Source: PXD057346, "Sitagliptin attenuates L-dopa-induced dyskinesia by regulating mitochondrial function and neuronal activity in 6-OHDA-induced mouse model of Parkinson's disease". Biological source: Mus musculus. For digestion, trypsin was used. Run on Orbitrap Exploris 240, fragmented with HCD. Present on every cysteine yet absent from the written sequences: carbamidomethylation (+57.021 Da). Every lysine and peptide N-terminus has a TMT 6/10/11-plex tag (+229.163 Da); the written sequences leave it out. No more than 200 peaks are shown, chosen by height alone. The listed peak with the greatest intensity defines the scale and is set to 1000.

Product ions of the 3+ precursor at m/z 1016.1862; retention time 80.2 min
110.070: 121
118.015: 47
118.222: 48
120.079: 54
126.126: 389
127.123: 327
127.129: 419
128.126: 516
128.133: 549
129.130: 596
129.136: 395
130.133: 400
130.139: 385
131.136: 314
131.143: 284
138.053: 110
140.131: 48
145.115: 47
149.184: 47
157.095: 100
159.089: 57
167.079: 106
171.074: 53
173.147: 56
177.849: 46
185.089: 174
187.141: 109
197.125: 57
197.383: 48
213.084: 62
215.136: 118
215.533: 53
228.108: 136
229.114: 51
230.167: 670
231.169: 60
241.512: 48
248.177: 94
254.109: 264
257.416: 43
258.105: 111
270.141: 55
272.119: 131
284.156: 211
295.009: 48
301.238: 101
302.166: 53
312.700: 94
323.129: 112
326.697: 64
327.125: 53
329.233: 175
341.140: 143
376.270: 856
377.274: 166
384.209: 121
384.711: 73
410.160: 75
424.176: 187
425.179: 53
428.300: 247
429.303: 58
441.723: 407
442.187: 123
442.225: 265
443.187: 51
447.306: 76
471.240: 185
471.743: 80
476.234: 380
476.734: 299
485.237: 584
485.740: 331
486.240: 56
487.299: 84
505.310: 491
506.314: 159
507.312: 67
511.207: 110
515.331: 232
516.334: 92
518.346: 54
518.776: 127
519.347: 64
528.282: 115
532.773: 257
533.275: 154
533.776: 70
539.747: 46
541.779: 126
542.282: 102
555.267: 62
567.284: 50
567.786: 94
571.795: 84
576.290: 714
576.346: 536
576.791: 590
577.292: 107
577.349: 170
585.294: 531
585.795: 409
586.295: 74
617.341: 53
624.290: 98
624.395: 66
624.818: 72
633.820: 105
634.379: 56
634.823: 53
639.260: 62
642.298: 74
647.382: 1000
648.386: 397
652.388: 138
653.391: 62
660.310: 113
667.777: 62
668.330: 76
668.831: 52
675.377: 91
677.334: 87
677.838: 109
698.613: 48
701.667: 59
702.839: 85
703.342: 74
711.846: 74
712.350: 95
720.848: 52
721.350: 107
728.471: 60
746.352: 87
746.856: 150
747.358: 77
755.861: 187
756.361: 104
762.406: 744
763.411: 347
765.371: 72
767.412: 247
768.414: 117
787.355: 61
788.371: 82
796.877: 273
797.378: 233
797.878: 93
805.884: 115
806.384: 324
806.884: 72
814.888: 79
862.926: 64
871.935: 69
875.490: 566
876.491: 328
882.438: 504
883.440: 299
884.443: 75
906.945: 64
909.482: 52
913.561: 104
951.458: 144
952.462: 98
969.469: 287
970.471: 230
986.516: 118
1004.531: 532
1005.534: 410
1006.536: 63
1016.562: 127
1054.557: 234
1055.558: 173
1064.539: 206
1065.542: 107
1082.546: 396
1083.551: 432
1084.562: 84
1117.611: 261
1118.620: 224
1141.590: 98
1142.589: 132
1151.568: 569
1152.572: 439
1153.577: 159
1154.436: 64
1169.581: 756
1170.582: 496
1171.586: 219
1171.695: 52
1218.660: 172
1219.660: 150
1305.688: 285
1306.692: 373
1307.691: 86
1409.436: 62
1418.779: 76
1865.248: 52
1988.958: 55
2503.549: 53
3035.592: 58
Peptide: VVSHDDSLSPSSSTLSTLELDAAEK
How sure: very high
Modifications: only the fixed ones
Monoisotopic mass: 3045.5759 Da
Precursor error: -12.9 ppm
Explained intensity: 82%
Species: Mus musculus
Stretches of unproven order: S13-T14
Ions assigned: 110.07 -> H immonium, 126.13 -> reporter ion, 127.12 -> reporter ion, 127.13 -> reporter ion, 128.13 -> reporter ion, 128.13 -> reporter ion, 129.13 -> reporter ion, 129.14 -> reporter ion, 130.13 -> reporter ion, 130.14 -> reporter ion, 131.14 -> reporter ion, 131.14 -> reporter ion, 157.10 -> internal-SP-CO, 167.08 -> internal-SP-H2O, 185.09 -> internal-SP, 187.14 -> internal-TL-CO, 197.13 -> internal-TL-H2O, 215.14 -> internal-TL, 229.11 -> internal-LD, 230.17 -> intact tag, 231.17 -> intact tag M+1, 254.11 -> internal-SPS-H2O, 258.11 -> internal-DAA, 272.12 -> internal-SPS, 284.16 -> internal-STL-H2O, 301.24 -> a1, 302.17 -> internal-STL, 326.70 -> b4^2, 329.23 -> b1, 376.27 -> y1, 377.27 -> y1 M+1, 384.21 -> b5^2, 384.71 -> b5^2 M+1, 428.30 -> b2, 429.30 -> b2 M+1, 441.72 -> b6^2, 442.23 -> b6^2 M+1, 471.24 -> internal-LELD, 476.23 -> b7-H2O^2, 476.73 -> b7-H2O^2 M+1, 485.24 -> b7^2, 485.74 -> b7^2 M+1, 486.24 -> b7^2 M+2, 487.30 -> y2-H2O, 505.31 -> y2, 506.31 -> y2 M+1, 507.31 -> y2 M+2, 515.33 -> b3, 516.33 -> b3 M+1, 532.77 -> b8-H2O^2, 533.28 -> b8-H2O^2 M+1, 533.78 -> b8-H2O^2 M+2, 541.78 -> b8^2, 542.28 -> b8^2 M+1, 576.29 -> b9-H2O^2, 576.35 -> y3, 576.79 -> b9-H2O^2 M+1, 577.29 -> b9-H2O^2 M+2, 577.35 -> y3 M+1, 585.29 -> b9^2, 585.80 -> b9^2 M+1, 586.30 -> b9^2 M+2, 624.40 -> a4, 624.82 -> b10-H2O^2, 633.82 -> b10^2, 634.38 -> b4-H2O, 647.38 -> y4, 648.39 -> y4 M+1, 652.39 -> b4, 653.39 -> b4 M+1, 668.33 -> b11-H2O^2, 668.83 -> b11-H2O^2 M+1, 677.33 -> b11^2, 677.84 -> b11^2 M+1, 711.85 -> b12-H2O^2, 712.35 -> b12-H2O^2 M+1, 720.85 -> b12^2, 762.41 -> y5, 763.41 -> y5 M+1, 767.41 -> b5, 768.41 -> b5 M+1, 805.88 -> b14-H2O^2, 814.89 -> b14^2, 875.49 -> y6, 876.49 -> y6 M+1, 882.44 -> b6, 883.44 -> b6 M+1, 884.44 -> b6 M+2, 951.46 -> b7-H2O, 952.46 -> b7-H2O M+1, 969.47 -> b7, 970.47 -> b7 M+1, 986.52 -> y7-H2O, 1004.53 -> y7, 1005.53 -> y7 M+1, 1006.54 -> y7 M+2, 1054.56 -> a8, 1055.56 -> a8 M+1, 1064.54 -> b8-H2O, 1065.54 -> b8-H2O M+1, 1082.55 -> b8, 1083.55 -> b8 M+1, 1084.56 -> b8 M+2, 1117.61 -> y8, 1118.62 -> y8 M+1, 1141.59 -> a9, 1142.59 -> a9 M+1, 1151.57 -> b9-H2O, 1152.57 -> b9-H2O M+1, 1153.58 -> b9-H2O M+2, 1169.58 -> b9, 1170.58 -> b9 M+1, 1171.59 -> b9 M+2, 1218.66 -> y9, 1219.66 -> y9 M+1, 1305.69 -> y10, 1306.69 -> y10 M+1, 1307.69 -> y10 M+2, 1418.78 -> y11